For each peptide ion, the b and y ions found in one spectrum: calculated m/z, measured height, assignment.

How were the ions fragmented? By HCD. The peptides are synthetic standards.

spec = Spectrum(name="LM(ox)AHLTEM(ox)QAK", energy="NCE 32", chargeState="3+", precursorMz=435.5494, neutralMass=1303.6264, mz=[147.113, 218.150, 235.115, 261.127, 332.164, 362.171, 469.223, 487.242, 493.244, 522.761, 582.307, 596.278, 622.286, 723.334, 836.418], int=[100, 26, 22, 21, 12, 13, 62, 58, 39, 21, 17, 89, 28, 93, 44], assignment=["y1", "y2", "b4(2+)", "b2", "b3", "y6(2+)", "b4", "y8(2+)", "y4", "y9(2+)", "b5", "y10(2+)", "y5", "y6", "y7"])

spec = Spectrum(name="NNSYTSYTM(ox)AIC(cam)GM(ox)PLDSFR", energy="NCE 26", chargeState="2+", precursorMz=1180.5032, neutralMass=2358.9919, mz=[229.093, 409.219, 524.246, 734.383, 881.419, 938.440, 1098.471, 1149.452, 1211.555, 1262.536, 1282.592, 1429.627, 1530.675, 1780.770], int=[10, 28, 12, 100, 8, 35, 96, 7, 24, 8, 35, 12, 28, 7], assignment=["b2", "y3", "y4", "y6", "y7", "y8", "y9", "b10", "y10", "b11", "y11", "y12", "y13", "y15"])

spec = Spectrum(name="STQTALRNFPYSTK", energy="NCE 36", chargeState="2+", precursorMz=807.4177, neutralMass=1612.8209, mz=[147.113, 189.087, 248.160, 317.146, 335.193, 418.193, 436.733, 489.230, 498.256, 510.267, 558.793, 595.309, 598.825, 649.349, 713.378, 734.365, 742.377, 758.416, 763.902, 856.420, 872.458, 1012.521, 1019.527, 1125.605, 1196.642, 1279.643, 1297.690, 1366.675, 1425.749], int=[75, 28, 78, 10, 91, 14, 4, 11, 19, 10, 10, 80, 3, 3, 12, 10, 12, 28, 5, 12, 58, 17, 100, 20, 32, 36, 41, 17, 9], assignment=["y1", "b2", "y2", "b3", "y3", "b4", "b8(2+)", "b5", "y4", "b9(2+)", "b10(2+)", "y5", "y10(2+)", "y11(2+)", "y12(2+)", "b13(2+)", "y6", "b7", "y13(2+)", "y7", "b8", "y8", "b9", "y9", "y10", "b11", "y11", "b12", "y12"])

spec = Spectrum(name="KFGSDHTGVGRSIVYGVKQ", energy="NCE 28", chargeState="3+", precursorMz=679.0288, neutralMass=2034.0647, mz=[147.076, 275.171, 276.171, 431.261, 465.227, 535.251, 594.325, 615.305, 631.864, 671.847, 721.381, 750.918, 802.913, 808.431, 831.423, 851.947, 880.458, 880.958, 945.005, 953.992], int=[31, 22, 5, 2, 2, 7, 3, 2, 2, 5, 8, 12, 7, 2, 29, 2, 21, 100, 27, 28], assignment=["y1", "y2", "b2", "y4", "b9(2+)", "b5", "y5", "b12(2+)", "y12(2+)", "b13(2+)", "b14(2+)", "y14(2+)", "b15(2+)", "y15(2+)", "b16(2+)", "y16(2+)", "y17(2+)", "b17(2+)", "b18(2+)", "y18(2+)"])

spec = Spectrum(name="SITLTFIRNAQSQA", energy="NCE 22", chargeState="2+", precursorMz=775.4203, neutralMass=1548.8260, mz=[201.123, 218.114, 302.171, 305.146, 415.255, 433.204, 504.241, 516.303, 559.322, 618.284, 623.351, 663.371, 666.867, 675.362, 730.896, 774.385, 776.455, 887.469, 932.556, 1034.538, 1046.599, 1117.636, 1135.585, 1245.695, 1248.670, 1332.727, 1349.717], int=[31, 36, 47, 100, 16, 33, 10, 32, 7, 15, 34, 16, 38, 50, 38, 73, 15, 54, 35, 62, 19, 56, 66, 96, 12, 39, 20], assignment=["b2", "y2", "b3", "y3", "b4", "y4", "y5", "b5", "b10(2+)", "y6", "b11(2+)", "b6", "b12(2+)", "y12(2+)", "b13(2+)", "y7", "b7", "y8", "b8", "y9", "b9", "b10", "y10", "b11", "y11", "b12", "y12"])

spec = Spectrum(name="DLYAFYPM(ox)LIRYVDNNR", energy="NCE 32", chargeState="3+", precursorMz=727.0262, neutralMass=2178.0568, mz=[175.119, 229.118, 289.162, 392.182, 403.205, 463.219, 468.736, 518.232, 525.278, 581.820, 610.287, 617.300, 655.338, 703.864, 780.363, 785.396, 858.930, 894.448, 975.980, 1032.522], int=[12, 67, 3, 52, 67, 22, 2, 5, 1, 3, 5, 2, 3, 80, 7, 61, 100, 90, 38, 3], assignment=["y1", "b2", "y2", "b3", "y3", "b4", "y7(2+)", "y4", "y8(2+)", "y9(2+)", "b5", "y5", "y10(2+)", "y11(2+)", "y6", "y12(2+)", "y13(2+)", "y14(2+)", "y15(2+)", "y16(2+)"])

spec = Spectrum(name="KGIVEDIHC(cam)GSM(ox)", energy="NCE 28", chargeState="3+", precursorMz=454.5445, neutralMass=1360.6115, mz=[166.053, 186.124, 253.085, 299.208, 360.644, 398.276, 446.748, 470.137, 526.763, 555.274, 598.790, 607.196, 642.346, 755.430, 835.307, 892.489], int=[100, 3, 10, 13, 5, 19, 15, 7, 17, 42, 74, 8, 46, 12, 4, 7], assignment=["y1", "b2", "y2", "b3", "y6(2+)", "b4", "b8(2+)", "y4", "b9(2+)", "b10(2+)", "b11(2+)", "y5", "b6", "b7", "y7", "b8"])

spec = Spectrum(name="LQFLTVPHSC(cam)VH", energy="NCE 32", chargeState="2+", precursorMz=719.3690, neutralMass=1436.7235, mz=[156.077, 242.150, 368.663, 389.218, 415.176, 502.208, 639.267, 736.320, 835.388, 936.436, 1049.520, 1196.588], int=[14, 59, 4, 22, 5, 15, 8, 100, 12, 17, 11, 22], assignment=["y1", "b2", "y6(2+)", "b3", "y3", "y4", "y5", "y6", "y7", "y8", "y9", "y10"])